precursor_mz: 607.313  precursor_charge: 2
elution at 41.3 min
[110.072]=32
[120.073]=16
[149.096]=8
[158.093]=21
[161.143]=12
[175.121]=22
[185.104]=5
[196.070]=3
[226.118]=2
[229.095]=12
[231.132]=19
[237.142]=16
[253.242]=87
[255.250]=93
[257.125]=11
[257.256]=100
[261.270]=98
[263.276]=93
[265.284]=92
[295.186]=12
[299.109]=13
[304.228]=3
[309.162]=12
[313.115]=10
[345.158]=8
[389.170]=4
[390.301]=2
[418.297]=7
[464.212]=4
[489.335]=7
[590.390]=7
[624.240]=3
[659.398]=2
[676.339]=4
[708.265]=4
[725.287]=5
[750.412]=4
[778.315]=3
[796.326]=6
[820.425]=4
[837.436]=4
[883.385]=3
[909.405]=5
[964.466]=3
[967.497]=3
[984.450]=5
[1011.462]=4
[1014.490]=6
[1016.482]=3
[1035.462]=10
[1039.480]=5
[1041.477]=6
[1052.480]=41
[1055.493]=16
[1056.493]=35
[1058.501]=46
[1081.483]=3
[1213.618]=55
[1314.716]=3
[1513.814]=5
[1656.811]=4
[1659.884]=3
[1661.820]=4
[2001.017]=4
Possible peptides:
  (tmtpro)-LATC(cam)SSDR - 90%
Mods: a TMTpro tag on the N-terminus and carbamidomethylation on C4
Formula: C42[13C]7H85N13[15N]2O18S
Monoisotopic mass: 1212.6093 Da
Matched intensity: 13%
Bond coverage: 6 of 7
Taxon: Cricetulus griseus
Residues whose order the peaks leave open: S6-D7
Interpreted peaks: y1+ at 175.12, y4+ at 464.21, y5+ at 624.24, y6+ at 725.29, y7+ at 796.33, b1+ at 418.30, b2+ at 489.34, b3+ at 590.39, b4+ at 750.41, b5+ at 837.44, y1-NH3+ at 158.09, y6-NH3+ at 708.27, y7-H2O+ at 778.32, a1+ at 390.30, precursor+ at 1213.62

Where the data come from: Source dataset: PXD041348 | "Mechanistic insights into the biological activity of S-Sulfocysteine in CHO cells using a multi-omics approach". The sample comes from Cricetulus griseus. Sample details: run type: fraction series; strain: CHO-K1 GS; material: cells; extract: tryptic peptides, high pH reversed-phase fraction; fraction: fraction 2. Digest: trypsin. Recorded on timsTOF Pro.